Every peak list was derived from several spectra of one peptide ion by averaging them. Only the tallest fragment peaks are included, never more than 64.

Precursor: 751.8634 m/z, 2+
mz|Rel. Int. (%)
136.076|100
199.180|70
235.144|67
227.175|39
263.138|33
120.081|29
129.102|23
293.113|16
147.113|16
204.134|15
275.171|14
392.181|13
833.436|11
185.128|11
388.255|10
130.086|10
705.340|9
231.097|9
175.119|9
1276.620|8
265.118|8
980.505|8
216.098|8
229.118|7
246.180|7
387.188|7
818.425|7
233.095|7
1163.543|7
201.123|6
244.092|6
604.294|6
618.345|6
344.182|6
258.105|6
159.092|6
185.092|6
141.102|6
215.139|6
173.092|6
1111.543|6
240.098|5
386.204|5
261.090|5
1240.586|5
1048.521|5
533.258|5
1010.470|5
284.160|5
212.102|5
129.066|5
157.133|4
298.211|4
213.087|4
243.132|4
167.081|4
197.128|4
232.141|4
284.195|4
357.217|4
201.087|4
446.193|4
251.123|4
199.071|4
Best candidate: VYEMFSQTELAGK (0.99)
PTMs: none
Theoretical neutral mass: 1501.7123 Da
Intensity explained: 62%
Backbone bonds with an ion: 9 of 12
Order not shown by the fragments: V1-Y2, S6-Q7, T8-E9
Identified fragments:
- 120.08: Imm-F
- 129.07: internal-AG
- 129.10: y1-H2O
- 130.09: y1-NH3
- 136.08: Imm-Y
- 147.11: y1
- 157.13: internal-LA-CO
- 185.13: internal-LA
- 204.13: y2
- 213.09: internal-TE-H2O
- 215.14: internal-EL-CO
- 216.10: internal-SQ
- 231.10: internal-TE
- 233.10: internal-EM-CO
- 235.14: a2
- 243.13: internal-EL
- 261.09: internal-EM
- 263.14: b2
- 265.12: internal-YE-CO
- 275.17: y3
- 293.11: internal-YE
- 344.18: internal-TEL
- 388.26: y4
- 392.18: b3
- 446.19: internal-SQTE
- 618.35: y6
- 833.44: y8
- 980.51: y9
- 1111.54: y10
- 1240.59: y11

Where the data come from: Source organism: Escherichia coli. Fragmentation used: HCD.